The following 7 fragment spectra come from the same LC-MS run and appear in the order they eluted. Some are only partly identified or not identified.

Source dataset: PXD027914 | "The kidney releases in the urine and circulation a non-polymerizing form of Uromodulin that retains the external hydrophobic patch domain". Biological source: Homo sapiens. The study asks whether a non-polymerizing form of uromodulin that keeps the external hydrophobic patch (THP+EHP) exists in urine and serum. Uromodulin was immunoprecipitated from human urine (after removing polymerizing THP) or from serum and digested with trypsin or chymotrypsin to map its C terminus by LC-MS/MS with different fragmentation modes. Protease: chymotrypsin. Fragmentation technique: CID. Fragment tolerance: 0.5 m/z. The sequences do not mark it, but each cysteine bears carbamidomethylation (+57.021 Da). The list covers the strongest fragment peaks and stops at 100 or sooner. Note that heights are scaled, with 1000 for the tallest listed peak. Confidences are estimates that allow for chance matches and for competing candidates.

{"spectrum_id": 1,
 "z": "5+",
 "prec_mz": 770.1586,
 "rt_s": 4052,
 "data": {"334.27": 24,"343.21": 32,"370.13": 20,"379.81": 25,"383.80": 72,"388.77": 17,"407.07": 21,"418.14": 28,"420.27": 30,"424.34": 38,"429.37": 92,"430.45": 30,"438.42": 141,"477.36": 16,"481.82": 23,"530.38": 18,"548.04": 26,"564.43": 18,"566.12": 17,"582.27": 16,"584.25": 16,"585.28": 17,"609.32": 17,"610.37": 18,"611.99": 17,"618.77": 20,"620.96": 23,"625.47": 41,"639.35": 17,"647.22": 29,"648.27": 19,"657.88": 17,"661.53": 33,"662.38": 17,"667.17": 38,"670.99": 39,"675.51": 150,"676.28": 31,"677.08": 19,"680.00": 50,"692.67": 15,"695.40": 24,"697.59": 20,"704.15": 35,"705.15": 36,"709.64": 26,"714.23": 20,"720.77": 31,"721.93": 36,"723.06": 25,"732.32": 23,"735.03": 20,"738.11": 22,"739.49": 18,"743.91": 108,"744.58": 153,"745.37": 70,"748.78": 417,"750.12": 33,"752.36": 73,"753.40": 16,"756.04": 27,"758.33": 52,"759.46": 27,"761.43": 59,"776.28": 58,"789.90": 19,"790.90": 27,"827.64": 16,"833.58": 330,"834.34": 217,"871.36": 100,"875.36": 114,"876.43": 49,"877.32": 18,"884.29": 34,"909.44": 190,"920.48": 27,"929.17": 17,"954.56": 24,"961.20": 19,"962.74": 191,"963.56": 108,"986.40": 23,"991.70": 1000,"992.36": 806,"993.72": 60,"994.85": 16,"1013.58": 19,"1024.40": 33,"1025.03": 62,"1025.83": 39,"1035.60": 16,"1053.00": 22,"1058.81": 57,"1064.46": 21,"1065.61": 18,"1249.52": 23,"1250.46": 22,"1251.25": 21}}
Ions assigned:
| m/z | ion |
|---|---|
| 833.58 | y22^3 |
| 871.36 | y23^3 |
| 909.44 | y24^3 |
| 991.70 | y26^3 |
| 418.14 | b3 |
| 776.28 | b6 |
| 875.36 | b7 |
| 438.42 | b7^2 |
| 992.36 | b25^3 |
| 429.37 | b7-H2O^2 |
| 675.51 | b11^2 or b5 |
| 962.74 | y25^3 or b8 |
| 876.43 | b7 iso1 |
Candidates:
1. CRTPCTVSCNIPVVSGKECEEIIRKGGETSEMY	99%

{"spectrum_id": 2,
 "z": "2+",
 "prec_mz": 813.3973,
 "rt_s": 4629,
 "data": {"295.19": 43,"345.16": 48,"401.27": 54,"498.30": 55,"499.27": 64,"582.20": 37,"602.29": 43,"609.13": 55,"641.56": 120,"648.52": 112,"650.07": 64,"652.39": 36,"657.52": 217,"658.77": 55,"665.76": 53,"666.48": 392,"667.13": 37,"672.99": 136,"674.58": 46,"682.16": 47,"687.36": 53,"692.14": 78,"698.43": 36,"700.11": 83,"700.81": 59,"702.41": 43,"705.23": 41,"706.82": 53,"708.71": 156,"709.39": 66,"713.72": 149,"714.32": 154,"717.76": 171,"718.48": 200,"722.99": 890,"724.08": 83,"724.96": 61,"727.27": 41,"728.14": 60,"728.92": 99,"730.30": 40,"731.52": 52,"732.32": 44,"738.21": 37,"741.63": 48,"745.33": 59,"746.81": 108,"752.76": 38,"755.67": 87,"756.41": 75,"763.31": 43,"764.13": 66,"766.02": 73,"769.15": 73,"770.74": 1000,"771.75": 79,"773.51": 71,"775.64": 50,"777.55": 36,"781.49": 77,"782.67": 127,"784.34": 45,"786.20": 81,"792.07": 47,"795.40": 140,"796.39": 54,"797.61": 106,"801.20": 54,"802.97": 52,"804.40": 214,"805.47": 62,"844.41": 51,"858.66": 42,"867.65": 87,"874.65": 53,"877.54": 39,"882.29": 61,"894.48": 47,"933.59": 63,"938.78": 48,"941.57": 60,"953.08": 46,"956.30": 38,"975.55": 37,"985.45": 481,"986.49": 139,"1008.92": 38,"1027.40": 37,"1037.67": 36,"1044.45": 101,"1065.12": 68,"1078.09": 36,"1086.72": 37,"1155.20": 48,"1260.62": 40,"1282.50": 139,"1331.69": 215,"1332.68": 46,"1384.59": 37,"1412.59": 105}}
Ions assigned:
| m/z | ion |
|---|---|
| 295.19 | y2 |
| 582.20 | y5 |
| 1384.59 | y12 |
| 844.41 | b7 |
| 1044.45 | b9 |
| 1260.62 | b11 |
| 1331.69 | b12 |
| 666.48 | b12^2 |
| 722.99 | b13^2 |
| 345.16 | a3 |
| 804.40 | precursor-H2O^2 |
| 1332.68 | b12 iso1 |
Candidates:
1. LQMN[Deamidated]SLRAEDTALY	55%
2. LQ[Deamidated]MNSLRAEDTALY	40%
Positional isomers that this scan does not fully resolve.

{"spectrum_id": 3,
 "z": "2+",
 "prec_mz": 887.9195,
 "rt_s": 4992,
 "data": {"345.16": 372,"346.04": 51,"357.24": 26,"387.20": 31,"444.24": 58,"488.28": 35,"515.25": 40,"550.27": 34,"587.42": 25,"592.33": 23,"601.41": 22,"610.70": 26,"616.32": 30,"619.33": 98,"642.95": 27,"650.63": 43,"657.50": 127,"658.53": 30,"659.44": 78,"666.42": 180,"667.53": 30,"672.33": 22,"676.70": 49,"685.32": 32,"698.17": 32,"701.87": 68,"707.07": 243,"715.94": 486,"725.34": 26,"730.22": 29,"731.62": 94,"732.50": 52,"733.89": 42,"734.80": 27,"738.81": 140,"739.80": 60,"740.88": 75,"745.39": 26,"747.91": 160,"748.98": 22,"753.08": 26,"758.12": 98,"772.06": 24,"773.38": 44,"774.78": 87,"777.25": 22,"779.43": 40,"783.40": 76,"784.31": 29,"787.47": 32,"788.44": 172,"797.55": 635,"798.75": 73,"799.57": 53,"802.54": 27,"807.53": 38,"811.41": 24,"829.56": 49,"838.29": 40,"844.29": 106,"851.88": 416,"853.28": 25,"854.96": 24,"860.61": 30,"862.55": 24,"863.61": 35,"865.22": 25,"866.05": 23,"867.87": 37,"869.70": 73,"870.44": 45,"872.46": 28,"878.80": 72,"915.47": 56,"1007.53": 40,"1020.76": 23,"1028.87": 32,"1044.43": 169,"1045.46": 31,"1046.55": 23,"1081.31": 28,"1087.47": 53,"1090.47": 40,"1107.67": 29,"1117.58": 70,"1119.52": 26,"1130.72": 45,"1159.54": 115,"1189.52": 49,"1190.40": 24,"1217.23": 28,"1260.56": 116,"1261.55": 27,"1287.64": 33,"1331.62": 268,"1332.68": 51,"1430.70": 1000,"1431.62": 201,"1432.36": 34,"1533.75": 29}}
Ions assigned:
| m/z | ion |
|---|---|
| 444.24 | y3 |
| 515.25 | y4 |
| 616.32 | y5 |
| 1087.47 | y9 |
| 1287.64 | y11 |
| 1533.75 | y13 |
| 488.28 | b4 |
| 844.29 | b7 |
| 915.47 | b8 |
| 1044.43 | b9 |
| 1159.54 | b10 |
| 1260.56 | b11 |
| 1331.62 | b12 |
| 666.42 | b12^2 |
| 1430.70 | b13 |
| 715.94 | b13^2 |
| 797.55 | b14^2 |
| 657.50 | b12-H2O^2 |
| 707.07 | b13-H2O^2 |
| 788.44 | b14-H2O^2 |
| 345.16 | y2 or a3 |
| 1045.46 | b9 iso1 |
| 1261.55 | b11 iso1 |
| 1332.68 | b12 iso1 |
| 1431.62 | b13 iso1 |
Candidates:
1. LQMN[Deamidated]SLRAEDTAVYY	85%
2. LQ[Deamidated]MNSLRAEDTAVYY	10%
Positional isomers that this scan does not fully resolve.

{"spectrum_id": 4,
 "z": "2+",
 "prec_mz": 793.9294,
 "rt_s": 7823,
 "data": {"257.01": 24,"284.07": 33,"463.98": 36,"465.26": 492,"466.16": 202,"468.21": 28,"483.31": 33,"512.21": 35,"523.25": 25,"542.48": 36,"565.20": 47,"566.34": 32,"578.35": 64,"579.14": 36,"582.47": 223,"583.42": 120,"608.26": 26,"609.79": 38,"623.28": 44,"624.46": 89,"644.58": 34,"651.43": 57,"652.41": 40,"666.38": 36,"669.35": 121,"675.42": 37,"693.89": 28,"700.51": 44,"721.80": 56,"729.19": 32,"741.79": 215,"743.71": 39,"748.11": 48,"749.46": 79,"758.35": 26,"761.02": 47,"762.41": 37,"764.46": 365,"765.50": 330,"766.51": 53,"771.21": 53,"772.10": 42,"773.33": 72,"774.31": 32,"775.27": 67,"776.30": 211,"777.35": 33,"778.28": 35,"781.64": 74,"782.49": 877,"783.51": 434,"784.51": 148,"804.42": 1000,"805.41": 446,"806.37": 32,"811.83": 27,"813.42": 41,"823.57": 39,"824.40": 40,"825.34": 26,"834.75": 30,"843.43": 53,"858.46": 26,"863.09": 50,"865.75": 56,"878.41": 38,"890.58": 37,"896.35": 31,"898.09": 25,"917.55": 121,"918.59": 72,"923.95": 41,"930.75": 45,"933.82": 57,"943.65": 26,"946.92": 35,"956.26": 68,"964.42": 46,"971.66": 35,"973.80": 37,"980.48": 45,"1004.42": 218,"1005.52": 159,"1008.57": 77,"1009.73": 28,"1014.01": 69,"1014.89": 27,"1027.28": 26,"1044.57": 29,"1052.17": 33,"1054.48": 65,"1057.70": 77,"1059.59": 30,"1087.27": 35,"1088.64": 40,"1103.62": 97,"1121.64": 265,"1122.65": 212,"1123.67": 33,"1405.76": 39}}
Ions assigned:
| m/z | ion |
|---|---|
| 465.26 | y4 |
| 578.35 | y5 |
| 804.42 | y7 |
| 917.55 | y8 |
| 1004.42 | y9 |
| 1103.62 | y10 |
| 483.31 | b4 |
| 582.47 | b5 |
| 669.35 | b6 |
| 782.49 | b7 |
| 1008.57 | b9 |
| 1121.64 | b10 |
| 651.43 | b6-H2O |
| 764.46 | b7-H2O |
| 466.16 | y4 iso1 |
| 783.51 | b7 iso1 |
| 805.41 | y7 iso1 |
| 918.59 | y8 iso1 |
| 1005.52 | y9 iso1 |
| 1009.73 | b9 iso1 |
| 1122.65 | b10 iso1 |
Candidates:
1. LLQQVSLPELPGEY picked at isotope +1	90%

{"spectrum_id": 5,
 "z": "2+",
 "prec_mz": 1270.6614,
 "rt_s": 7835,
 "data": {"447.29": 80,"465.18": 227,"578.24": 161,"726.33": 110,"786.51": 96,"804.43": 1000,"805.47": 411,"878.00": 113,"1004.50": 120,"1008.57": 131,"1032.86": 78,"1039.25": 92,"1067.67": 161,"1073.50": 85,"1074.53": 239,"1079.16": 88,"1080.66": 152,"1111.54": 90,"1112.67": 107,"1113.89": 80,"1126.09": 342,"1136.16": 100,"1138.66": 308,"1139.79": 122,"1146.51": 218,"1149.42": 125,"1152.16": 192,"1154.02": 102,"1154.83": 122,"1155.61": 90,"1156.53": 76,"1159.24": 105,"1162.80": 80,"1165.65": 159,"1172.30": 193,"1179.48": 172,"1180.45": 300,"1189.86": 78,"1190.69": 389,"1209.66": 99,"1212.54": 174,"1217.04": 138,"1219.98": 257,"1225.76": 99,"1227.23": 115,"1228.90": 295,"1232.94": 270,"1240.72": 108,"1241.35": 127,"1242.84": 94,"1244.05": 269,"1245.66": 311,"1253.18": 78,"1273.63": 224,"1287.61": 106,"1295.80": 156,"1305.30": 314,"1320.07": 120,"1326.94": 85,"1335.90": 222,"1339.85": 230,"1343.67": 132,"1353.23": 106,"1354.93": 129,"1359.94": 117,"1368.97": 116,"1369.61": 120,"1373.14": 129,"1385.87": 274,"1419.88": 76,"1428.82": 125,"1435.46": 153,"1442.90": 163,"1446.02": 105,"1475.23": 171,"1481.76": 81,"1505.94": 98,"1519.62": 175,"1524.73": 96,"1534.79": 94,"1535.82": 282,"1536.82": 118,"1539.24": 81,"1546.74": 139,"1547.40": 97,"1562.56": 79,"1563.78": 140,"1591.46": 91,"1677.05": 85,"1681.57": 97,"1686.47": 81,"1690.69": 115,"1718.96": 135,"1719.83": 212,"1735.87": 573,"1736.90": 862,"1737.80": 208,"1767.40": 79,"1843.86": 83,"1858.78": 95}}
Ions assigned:
| m/z | ion |
|---|---|
| 465.18 | y4 |
| 578.24 | y5 |
| 804.43 | y7 |
| 1004.50 | y9 |
| 1067.67 | b9 |
| 1180.45 | b10 |
| 1535.82 | b13 |
| 1735.87 | b15 |
| 447.29 | y4-H2O |
| 1162.80 | b10-H2O |
| 1419.88 | b12-NH3 |
| 1718.96 | b15-NH3 |
| 805.47 | y7 iso1 |
| 1536.82 | b13 iso1 |
Candidates:
1. QVDNNNRLLLQQVSLPELPGEY picked at isotope +1	85%

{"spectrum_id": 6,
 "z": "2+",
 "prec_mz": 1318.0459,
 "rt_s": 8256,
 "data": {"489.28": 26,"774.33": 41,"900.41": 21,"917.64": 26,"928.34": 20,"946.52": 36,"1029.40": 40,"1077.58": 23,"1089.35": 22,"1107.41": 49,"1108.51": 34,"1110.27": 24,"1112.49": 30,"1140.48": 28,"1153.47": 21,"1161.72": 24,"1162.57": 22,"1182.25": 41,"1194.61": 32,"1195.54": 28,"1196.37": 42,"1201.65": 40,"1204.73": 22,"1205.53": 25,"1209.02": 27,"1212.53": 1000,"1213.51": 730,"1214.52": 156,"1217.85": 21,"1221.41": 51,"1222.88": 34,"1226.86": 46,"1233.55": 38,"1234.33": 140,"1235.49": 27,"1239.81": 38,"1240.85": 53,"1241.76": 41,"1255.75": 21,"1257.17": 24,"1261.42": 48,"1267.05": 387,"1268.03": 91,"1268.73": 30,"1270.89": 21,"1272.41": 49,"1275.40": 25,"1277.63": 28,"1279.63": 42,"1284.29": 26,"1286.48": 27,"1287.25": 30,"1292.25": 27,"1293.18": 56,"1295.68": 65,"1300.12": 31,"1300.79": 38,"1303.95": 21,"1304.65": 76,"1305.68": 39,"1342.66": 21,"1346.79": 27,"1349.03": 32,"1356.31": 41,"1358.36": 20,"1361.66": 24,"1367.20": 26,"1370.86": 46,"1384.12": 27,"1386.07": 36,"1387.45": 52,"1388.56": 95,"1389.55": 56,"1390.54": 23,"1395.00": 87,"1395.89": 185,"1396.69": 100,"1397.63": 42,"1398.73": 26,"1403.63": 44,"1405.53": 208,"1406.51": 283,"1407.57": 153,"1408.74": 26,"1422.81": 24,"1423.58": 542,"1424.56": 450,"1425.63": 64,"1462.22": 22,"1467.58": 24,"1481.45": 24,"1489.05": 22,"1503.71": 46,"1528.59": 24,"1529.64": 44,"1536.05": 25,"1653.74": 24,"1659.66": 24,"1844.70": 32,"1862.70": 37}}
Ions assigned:
| m/z | ion |
|---|---|
| 774.33 | y7 |
| 1212.53 | y11 |
| 1528.59 | y14 |
| 489.28 | b5 |
| 1107.41 | b10 |
| 1221.41 | b11 |
| 1423.58 | b13 |
| 1194.61 | y11-H2O |
| 1089.35 | b10-H2O |
| 1304.65 | b12-H2O |
| 1405.53 | b13-H2O |
| 1406.51 | b13-NH3 |
| 1844.70 | b17-NH3 |
| 1108.51 | b10 iso1 |
| 1195.54 | y11-H2O iso1 |
| 1213.51 | y11 iso1 |
| 1305.68 | b12-H2O iso1 |
| 1407.57 | b13-NH3 iso1 |
| 1424.56 | b13 iso1 |
Candidates:
1. ESSGQPEN[Deamidated]NYNTTPPMLDSDGSFF	25%
2. ESSGQPENN[Deamidated]YNTTPPMLDSDGSFF	25%
Positional isomers that this scan does not fully resolve.

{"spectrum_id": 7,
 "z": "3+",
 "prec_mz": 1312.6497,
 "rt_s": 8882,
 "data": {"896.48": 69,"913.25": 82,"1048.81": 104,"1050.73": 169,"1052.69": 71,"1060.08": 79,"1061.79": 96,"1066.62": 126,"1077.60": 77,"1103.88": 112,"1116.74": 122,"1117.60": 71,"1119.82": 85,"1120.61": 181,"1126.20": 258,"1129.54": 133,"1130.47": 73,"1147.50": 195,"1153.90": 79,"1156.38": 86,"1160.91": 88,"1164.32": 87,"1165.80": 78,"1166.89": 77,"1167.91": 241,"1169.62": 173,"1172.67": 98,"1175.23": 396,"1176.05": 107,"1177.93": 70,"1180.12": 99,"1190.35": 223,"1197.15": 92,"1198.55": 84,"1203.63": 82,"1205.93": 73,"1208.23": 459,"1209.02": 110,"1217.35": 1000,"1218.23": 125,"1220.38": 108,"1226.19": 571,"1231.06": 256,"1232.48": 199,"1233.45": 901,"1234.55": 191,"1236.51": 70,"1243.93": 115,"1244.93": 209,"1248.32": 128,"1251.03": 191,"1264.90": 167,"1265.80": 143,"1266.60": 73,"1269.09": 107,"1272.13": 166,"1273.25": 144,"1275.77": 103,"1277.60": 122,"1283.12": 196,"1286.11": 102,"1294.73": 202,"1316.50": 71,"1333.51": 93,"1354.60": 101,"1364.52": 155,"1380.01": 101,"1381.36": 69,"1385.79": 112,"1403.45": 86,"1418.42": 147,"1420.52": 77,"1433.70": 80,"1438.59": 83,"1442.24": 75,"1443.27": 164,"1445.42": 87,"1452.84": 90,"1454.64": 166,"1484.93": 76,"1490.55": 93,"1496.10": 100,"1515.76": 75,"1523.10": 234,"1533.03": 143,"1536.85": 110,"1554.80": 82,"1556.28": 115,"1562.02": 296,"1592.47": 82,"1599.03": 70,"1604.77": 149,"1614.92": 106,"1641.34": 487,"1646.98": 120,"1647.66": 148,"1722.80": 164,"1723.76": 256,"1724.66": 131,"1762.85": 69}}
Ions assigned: no ion series assigned
Candidates: no peptide assigned